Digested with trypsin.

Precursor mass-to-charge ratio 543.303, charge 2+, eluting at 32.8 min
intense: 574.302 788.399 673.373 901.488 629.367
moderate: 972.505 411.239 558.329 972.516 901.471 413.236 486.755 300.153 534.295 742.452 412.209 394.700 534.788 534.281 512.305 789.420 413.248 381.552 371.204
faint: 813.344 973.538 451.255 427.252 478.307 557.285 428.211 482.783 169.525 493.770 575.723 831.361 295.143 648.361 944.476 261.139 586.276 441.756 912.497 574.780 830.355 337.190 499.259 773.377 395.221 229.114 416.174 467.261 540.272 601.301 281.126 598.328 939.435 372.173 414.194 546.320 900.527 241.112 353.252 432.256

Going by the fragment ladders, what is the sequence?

Precursor record: m/z 543.303 | charge 2+ | neutral mass 1084.591 Da.

y series | from C-terminus | start H2O + H+ (19.018):
y? 411.239: +392.221 = a stretch of undetermined residues
y? 574.302: +163.063 = Y
y? 673.373: +99.071 = V
y? 788.399: +115.026 = D
y? 901.488: +113.089 = L/I
y? 972.516: +71.028 = A
Between the last y ion and the whole peptide (MH+): 113.08 = L/I

b-ion series, N-terminus onward, starting at 1.007 (a proton):
b? 413.236: +412.229 = a stretch of undetermined residues
b? 512.305: +99.069 = V

Reading, N- to C-terminus: LALDVY<392.221> (unresolved stretches are given as masses). L is written for L/I.

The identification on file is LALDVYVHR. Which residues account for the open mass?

Gap 392.221 -> VHR (392.228)
The peptide's calculated mass is 1084.603 Da.

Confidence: confident, 99%
Fragment matches: 411.239 (y3 +VHR) | 574.302 (y4 +Y) | 673.373 (y5 +V) | 337.190 (y5++) | 788.399 (y6 +D) | 394.700 (y6++) | 901.488 (y7 +L) | 972.516 (y8 +A) | 486.755 (y8++) | 413.236 (b4) | 512.305 (b5 +V) | 295.143 (y2-NH3) | 557.285 (y4-NH3) | 395.221 (b4-H2O) | 534.295 (parent-H2O++) | 534.788 (parent-NH3++) | 300.153 (int. ALD) | 499.259 (int. VYVH)